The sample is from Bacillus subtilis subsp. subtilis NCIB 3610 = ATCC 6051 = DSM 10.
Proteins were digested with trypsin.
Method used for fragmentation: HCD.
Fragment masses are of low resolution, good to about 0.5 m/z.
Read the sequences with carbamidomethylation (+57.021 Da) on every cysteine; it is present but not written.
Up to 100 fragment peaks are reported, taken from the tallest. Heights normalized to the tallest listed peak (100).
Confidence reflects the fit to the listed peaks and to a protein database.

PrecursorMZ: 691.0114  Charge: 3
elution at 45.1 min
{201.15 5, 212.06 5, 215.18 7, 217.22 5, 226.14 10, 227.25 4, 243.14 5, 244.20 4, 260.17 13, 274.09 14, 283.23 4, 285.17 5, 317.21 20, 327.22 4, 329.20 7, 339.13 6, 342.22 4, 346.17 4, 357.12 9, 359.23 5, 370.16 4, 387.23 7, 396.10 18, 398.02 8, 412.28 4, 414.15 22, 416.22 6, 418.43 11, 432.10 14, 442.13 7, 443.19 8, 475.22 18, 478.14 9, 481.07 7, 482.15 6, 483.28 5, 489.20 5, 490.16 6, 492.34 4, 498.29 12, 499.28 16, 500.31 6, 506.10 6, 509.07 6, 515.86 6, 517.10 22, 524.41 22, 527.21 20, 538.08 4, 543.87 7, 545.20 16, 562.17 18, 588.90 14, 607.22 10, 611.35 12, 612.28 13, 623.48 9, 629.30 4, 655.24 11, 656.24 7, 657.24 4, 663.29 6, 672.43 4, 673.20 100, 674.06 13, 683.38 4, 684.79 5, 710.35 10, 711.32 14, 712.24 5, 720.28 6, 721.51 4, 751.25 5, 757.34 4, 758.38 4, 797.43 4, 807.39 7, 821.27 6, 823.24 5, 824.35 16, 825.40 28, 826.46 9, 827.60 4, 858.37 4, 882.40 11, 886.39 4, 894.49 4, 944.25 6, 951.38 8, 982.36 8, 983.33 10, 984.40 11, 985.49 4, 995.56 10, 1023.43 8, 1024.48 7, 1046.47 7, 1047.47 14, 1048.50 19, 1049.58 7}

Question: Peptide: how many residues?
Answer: Residues: 18.

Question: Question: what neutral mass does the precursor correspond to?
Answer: 2070.012 Da, found by subtracting 1.00728 from the m/z and multiplying the difference by 3.

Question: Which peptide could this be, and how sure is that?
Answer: ALDNK(+70.04)VM(+15.99)FDGSSIEGFVR
Confidence: probable, 85%
Other contenders: none close

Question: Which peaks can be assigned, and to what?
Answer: y2+ = 274.09; b4-H2O+ = 396.10; b4+ = 414.15; y4+ = 478.14; y5+ = 607.22; b5+ = 612.28; b6+ = 711.32; b6+ iso1 = 712.24; y6+ = 720.28; y7+ = 807.39; b7+ = 858.37; y15++ = 886.39; y8+ = 894.49; y9+ = 951.38